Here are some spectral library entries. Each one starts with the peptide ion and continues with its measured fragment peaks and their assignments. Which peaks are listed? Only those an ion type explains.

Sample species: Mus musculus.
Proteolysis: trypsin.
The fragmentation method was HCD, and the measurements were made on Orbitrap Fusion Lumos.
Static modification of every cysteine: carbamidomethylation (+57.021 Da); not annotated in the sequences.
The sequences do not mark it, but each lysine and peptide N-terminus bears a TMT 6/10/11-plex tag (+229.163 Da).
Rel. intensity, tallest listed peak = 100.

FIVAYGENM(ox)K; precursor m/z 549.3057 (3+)
120.081  2 [immonium F]
136.076  50 [immonium Y]
159.076  3 [internal GE-CO]
187.071  5 [internal GE]
221.092  4 [internal YG]
230.170  25 [cleaved tag]
287.182  2 [y(3)-CH4SO++]
319.181  2 [y(3)++]
349.244  6 [a(1)+]
376.276  36 [y(1)+]
377.239  32 [b(1)+]
459.313  17 [y(2)-CH4SO+]
462.328  11 [a(2)+]
490.323  60 [b(2)+]
523.311  9 [y(2)+]
561.396  8 [a(3)+]
573.356  20 [y(3)-CH4SO+]
589.391  83 [b(3)+]
620.328  3 [y(3)-NH3+]
632.433  6 [a(4)+]
637.354  9 [y(3)+]
660.428  100 [b(4)+]
702.398  4 [y(4)-CH4SO+]
759.420  11 [y(5)-CH4SO+]
795.497  5 [a(5)+]
806.391  3 [y(5)-NH3+]
823.419  4 [y(5)+]
823.491  14 [b(5)+]
880.513  16 [b(6)+]
922.483  2 [y(6)-CH4SO+]
981.560  2 [a(7)+]
1009.555  6 [b(7)+]
Confidence in the match: high

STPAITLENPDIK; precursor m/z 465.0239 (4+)
185.092  5 [internal PD-CO]
187.144  30 [internal IT-CO]
197.128  6 [internal IT-H2O]
213.087  16 [internal PD]
215.139  19 [internal IT]
226.082  5 [internal EN-H2O]
230.170  25 [cleaved tag]
243.134  7 [internal LE]
244.093  5 [internal EN]
317.202  14 [b(1)+]
326.171  3 [internal PDI]
344.182  5 [internal TLE]
351.224  12 [y(4)++]
357.177  3 [internal LEN]
376.276  96 [y(1)+]
390.255  10 [a(2)+]
400.239  9 [b(2)-H2O+]
418.250  69 [b(2)+]
458.225  3 [internal TLEN]
487.308  5 [a(3)+]
489.360  67 [y(2)+]
497.293  3 [b(3)-H2O+]
515.303  6 [b(3)+]
558.345  27 [a(4)+]
586.340  100 [b(4)+]
586.374  4 [y(3)-H2O+]
604.386  23 [y(3)+]
671.428  11 [a(5)+]
683.428  6 [y(4)-H2O+]
699.423  26 [b(5)+]
701.439  35 [y(4)+]
782.460  21 [b(6)-H2O+]
800.471  22 [b(6)+]
815.482  5 [y(5)+]
913.556  4 [b(7)+]
944.523  3 [y(6)+]
1042.598  3 [b(8)+]
Confidence in the match: high

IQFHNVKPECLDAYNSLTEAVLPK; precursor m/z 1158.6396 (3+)
227.103  4 [internal PE]
230.170  50 [cleaved tag]
315.259  6 [a(1)+]
343.254  15 [b(1)+]
376.276  23 [y(1)+]
471.313  21 [b(2)+]
473.328  100 [y(2)+]
485.292  3 [y(7)-NH3++]
571.375  4 [internal NVK]
584.360  4 [internal KPE]
586.413  21 [y(3)+]
590.386  7 [a(3)+]
618.381  13 [b(3)+]
663.408  25 [b(7)++]
685.480  4 [y(4)+]
755.440  9 [b(4)+]
756.518  8 [y(5)+]
776.456  8 [b(9)++]
856.470  5 [b(10)++]
869.482  20 [b(5)+]
885.558  5 [y(6)+]
913.014  5 [b(11)++]
940.554  4 [a(6)+]
968.549  14 [b(6)+]
970.525  50 [b(12)++]
986.608  9 [y(7)+]
1006.044  14 [b(13)++]
1087.574  8 [b(14)++]
1144.596  13 [b(15)++]
1179.107  11 [b(16)-H2O++]
1186.721  3 [y(9)+]
1188.114  10 [b(16)++]
1235.649  5 [b(17)-H2O++]
1286.173  8 [b(18)-H2O++]
1297.814  6 [a(7)+]
1325.806  20 [b(7)+]
1350.693  4 [b(19)-H2O++]
1359.700  14 [b(19)++]
1395.218  6 [b(20)++]
Confidence in the match: high

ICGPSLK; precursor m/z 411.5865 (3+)
133.043  6 [immonium C(cam)]
155.081  2 [internal GP]
157.097  6 [internal PS-CO]
167.081  3 [internal PS-H2O]
173.128  1 [internal SL-CO]
183.113  2 [internal SL-H2O]
185.092  2 [internal PS]
201.124  4 [internal SL]
230.170  71 [cleaved tag]
315.259  28 [a(1)+]
343.254  48 [b(1)+]
359.249  4 [y(1)-NH3+]
376.276  100 [y(1)+]
475.290  19 [a(2)+]
489.360  37 [y(2)+]
503.285  67 [b(2)+]
532.311  24 [a(3)+]
558.382  7 [y(3)-H2O+]
560.306  95 [b(3)+]
576.392  44 [y(3)+]
657.360  2 [b(4)+]
673.445  3 [y(4)+]
716.396  12 [a(5)+]
726.380  11 [b(5)-H2O+]
744.390  8 [b(5)+]
Confidence in the match: high

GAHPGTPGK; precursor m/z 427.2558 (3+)
155.082  23 [internal PG]
159.076  8 [internal GT]
181.097  3 [internal TP-H2O]
199.108  5 [internal TP]
230.170  63 [cleaved tag]
238.119  12 [internal PGT-H2O]
248.147  7 [b(3)++]
256.129  8 [internal PGT]
265.679  16 [y(3)++]
287.192  20 [b(1)+]
325.185  5 [b(5)++]
330.234  34 [a(2)+]
358.229  63 [b(2)+]
376.276  39 [y(1)+]
433.297  100 [y(2)+]
467.292  45 [a(3)+]
495.288  61 [b(3)+]
530.350  59 [y(3)+]
631.397  3 [y(4)+]
688.419  6 [y(5)+]
Confidence in the match: high